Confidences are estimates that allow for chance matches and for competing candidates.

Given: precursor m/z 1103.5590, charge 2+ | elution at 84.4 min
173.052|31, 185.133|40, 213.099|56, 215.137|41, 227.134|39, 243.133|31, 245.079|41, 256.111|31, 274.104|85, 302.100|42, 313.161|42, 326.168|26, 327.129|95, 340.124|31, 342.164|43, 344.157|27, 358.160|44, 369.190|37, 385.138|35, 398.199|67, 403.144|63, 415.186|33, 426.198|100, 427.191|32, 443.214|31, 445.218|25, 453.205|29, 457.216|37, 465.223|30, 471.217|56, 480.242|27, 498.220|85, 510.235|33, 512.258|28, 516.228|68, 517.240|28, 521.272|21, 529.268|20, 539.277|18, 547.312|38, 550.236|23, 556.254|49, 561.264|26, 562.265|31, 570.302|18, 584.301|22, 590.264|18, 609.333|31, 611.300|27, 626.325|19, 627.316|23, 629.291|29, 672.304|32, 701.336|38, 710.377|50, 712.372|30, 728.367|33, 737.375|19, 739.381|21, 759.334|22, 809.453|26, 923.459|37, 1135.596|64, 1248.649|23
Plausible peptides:
  TGDELLVTEIPDNVYESLAK (probable, 90%)
Elemental formula: C97H156N22O36
Mass error: -0.8 ppm
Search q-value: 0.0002
Protein match: ferredoxin--NADP(+) reductase (Cgl2754, Q8NM28)
Position in protein: 164-183
Measured neutral mass: 2205.103 Da
Peak annotations: 426.198 is PDNV internal | 327.129 is PDN internal | 274.104 is b3 | 498.220 is b5-H2O | 516.228 is b5 | 403.144 is b4 | 710.377 is y6 | 358.160 is DEL internal | 302.100 is GDE internal | 547.312 is y5 | 385.138 is b4-H2O | 415.186 is GDEL internal | 611.300 is b6-H2O | 809.453 is y7 | 1248.649 is y11

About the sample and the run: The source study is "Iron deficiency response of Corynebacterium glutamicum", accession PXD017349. The sample was sourced from Corynebacterium glutamicum ATCC 13032. The sample: strain: ATCC 13032; genotype: wild type; material: cells; medium: glucose minimal medium; time: late exponential phase; treatment: regular iron; dose: 36 µM iron. Digestion enzyme: trypsin. Instrument used: TripleTOF 6600.